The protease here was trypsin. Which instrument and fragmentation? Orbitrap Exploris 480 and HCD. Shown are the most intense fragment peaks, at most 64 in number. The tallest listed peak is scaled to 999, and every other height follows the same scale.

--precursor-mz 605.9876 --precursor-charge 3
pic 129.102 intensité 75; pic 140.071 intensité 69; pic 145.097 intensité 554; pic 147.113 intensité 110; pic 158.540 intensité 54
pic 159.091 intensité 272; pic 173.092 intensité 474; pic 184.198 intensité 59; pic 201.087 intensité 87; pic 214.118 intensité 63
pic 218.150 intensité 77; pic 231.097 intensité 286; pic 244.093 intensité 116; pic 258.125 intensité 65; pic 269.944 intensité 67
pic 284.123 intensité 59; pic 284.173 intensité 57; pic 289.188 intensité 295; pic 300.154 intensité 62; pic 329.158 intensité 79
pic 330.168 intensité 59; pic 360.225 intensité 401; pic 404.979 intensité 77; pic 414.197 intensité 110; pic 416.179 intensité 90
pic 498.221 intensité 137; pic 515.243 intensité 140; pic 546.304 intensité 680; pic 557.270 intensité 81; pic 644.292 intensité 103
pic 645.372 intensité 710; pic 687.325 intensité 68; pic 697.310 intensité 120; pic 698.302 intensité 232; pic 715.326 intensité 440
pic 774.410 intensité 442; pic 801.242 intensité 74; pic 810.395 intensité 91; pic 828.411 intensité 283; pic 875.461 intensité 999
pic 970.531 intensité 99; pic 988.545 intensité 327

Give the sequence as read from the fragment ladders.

The neutral mass is 1814.941 Da for the 3+ precursor at m/z 605.9876.

Reading the y ions from the C-terminus, with water plus a proton (19.018) as the start:
y1 147.113: +128.095 = K
y2 218.150: +71.037 = A
y3 289.188: +71.038 = A
y4 360.225: +71.037 = A
y5 546.304: +186.079 = W
y6 645.372: +99.068 = V
y7 774.410: +129.038 = E
y8 875.461: +101.051 = T
y9 988.545: +113.084 = L/I
MH+ exceeds the last y ion by 827.40, corresponding to residues not identified by this step

b fragments, read from the N-terminus, starting with one proton (1.007):
b2 173.092: +172.085 = a gap that may be A + T (this step gives no order)
b4 416.179: +243.087 = a gap that may be D + Q, or E + N, or G + W (this step gives no order)
b5 515.243: +99.064 = V
b6 644.292: +129.049 = E
b7 715.326: +71.034 = A
b8 828.411: +113.085 = L/I

Combined: (172.085 Da)(243.087 Da)VEALLTEVWAAAK. These steps give only the mass of each gap. L is written for L/I.

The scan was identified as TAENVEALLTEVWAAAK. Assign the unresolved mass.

172.085 = TA (calculated 172.085)
243.087 = EN (calculated 243.086)
Calculated mass 1814.941 Da; observed 1814.941 Da.

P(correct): 99%
Fragment ions: 147.113 is y1, 218.150 is y2, 289.188 is y3, 145.097 is y3^2, 360.225 is y4, 546.304 is y5, 645.372 is y6, 774.410 is y7, 875.461 is y8, 988.545 is y9, 173.092 is b2, 416.179 is b4, 515.243 is b5, 644.292 is b6, 715.326 is b7, 828.411 is b8, 129.102 is y1-H2O, 970.531 is y9-H2O, 284.123 is b3-H2O, 498.221 is b5-NH3, 697.310 is b7-H2O, 698.302 is b7-NH3, 810.395 is b8-H2O, 201.087 is internal AE, 214.118 is internal NV, 231.097 is internal TE, 244.093 is internal EN, 258.125 is internal WA, 300.154 is internal VEA, 329.158 is internal WAA, 330.168 is internal TEV, 414.197 is internal AENV, 159.091 is imm(W)